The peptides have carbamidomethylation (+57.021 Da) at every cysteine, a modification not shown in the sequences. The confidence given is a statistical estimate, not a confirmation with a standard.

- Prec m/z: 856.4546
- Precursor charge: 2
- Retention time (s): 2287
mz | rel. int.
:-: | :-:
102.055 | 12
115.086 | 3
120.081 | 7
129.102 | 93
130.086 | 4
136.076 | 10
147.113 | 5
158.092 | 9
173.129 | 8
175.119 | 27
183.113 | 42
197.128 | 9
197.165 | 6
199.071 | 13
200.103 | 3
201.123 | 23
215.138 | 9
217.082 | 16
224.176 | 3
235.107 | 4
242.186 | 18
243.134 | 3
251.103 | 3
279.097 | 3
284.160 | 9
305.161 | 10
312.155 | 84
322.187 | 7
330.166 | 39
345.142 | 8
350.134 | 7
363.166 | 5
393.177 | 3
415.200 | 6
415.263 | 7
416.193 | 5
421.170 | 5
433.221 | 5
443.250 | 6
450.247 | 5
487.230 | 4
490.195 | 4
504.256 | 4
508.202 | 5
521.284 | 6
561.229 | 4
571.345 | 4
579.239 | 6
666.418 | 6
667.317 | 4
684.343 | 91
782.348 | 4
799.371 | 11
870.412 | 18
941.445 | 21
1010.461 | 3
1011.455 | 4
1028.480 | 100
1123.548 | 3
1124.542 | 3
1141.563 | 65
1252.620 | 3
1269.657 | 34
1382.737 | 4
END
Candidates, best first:
1. LSEIKISAADYAQFR, probability 99%
Elemental formula: C77H122N20O24 | Bonds covered: 13 of 14 | Precursor neutral mass: 1710.895 Da
Fragment annotation: 102.055 immonium E | 120.081 immonium F | 136.076 immonium Y | 158.092 y1-NH3 | 173.129 a2 | 175.119 y1 | 183.113 b2-H2O | 199.071 int. SE-H2O | 200.103 int. AQ | 201.123 b2 | 215.138 int. EI-CO | 217.082 int. SE | 235.107 int. YA | 242.186 int. IK | 243.134 int. EI | 251.103 int. DY-CO | 279.097 int. DY | 305.161 y2-NH3 | 312.155 b3-H2O | 322.187 y2 | 330.166 b3 | 345.142 int. SAAD | 350.134 int. ADY | 363.166 int. YAQ | 421.170 int. AADY | 433.221 y3-NH3 | 443.250 b4 | 450.247 y3 | 504.256 y4-NH3 | 521.284 y4 | 571.345 b5 | 666.418 b6-H2O | 667.317 y5-NH3 | 684.343 y5 | 782.348 y6-NH3 | 799.371 y6 | 870.412 y7 | 941.445 y8 | 1010.461 y9-H2O | 1011.455 y9-NH3 | 1028.480 y9 | 1123.548 y10-H2O | 1124.542 y10-NH3 | 1141.563 y10 | 1269.657 y11 | 1382.737 y12

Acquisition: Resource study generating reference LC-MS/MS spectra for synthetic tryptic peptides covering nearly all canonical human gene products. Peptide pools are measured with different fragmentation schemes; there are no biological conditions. Recorded for this sample: run type: standard. Fragmented using HCD. Sample: chemically synthesised peptides.